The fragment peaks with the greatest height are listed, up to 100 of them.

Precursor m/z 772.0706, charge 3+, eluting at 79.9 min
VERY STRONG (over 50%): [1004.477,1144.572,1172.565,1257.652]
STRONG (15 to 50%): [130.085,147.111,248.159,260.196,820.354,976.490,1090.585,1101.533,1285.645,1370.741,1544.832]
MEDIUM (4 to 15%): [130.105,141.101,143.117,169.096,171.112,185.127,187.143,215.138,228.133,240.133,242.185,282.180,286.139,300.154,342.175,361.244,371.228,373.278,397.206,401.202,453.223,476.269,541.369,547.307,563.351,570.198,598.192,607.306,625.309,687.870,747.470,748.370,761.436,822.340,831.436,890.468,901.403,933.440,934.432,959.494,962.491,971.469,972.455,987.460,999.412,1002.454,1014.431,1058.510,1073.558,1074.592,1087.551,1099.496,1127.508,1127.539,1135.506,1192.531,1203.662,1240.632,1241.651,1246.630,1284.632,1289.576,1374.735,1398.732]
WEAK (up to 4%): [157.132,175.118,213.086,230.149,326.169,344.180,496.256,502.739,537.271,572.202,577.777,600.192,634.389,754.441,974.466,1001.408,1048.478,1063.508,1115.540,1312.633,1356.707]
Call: LKETEQM[Oxidation]HNIALETIADITK
Conf.: highly likely, 90%
Formula: C99H168N26O35S | Theoretical neutral mass: 2313.1886 Da | Matched intensity: 12% | Backbone bonds with an ion: 11 of 19 | Residues whose order the peaks leave open: L1-K2, T4-N9, A11-L12, T14-I15
Interpreted peaks:
- y1-NH3, 130.085
- y1, 147.111
- y2-H2O, 230.149
- b2, 242.185
- y2, 248.159
- y3, 361.244
- b3, 371.228
- y4, 476.269
- y5, 547.307
- y7, 761.436
- y8, 890.468
- b9-CH4SO, 1063.508
- y10, 1074.592
- b9, 1127.508

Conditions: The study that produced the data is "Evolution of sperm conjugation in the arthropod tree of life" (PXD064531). Experimental condition: organism: Cuerna striata; material: spermatostyles (pooled from several males); extract: SDS-PAGE gel slice, in-gel tryptic digest; fraction: gel slice 2. Protein cleavage by trypsin. Acquisition was done on Orbitrap Fusion Lumos.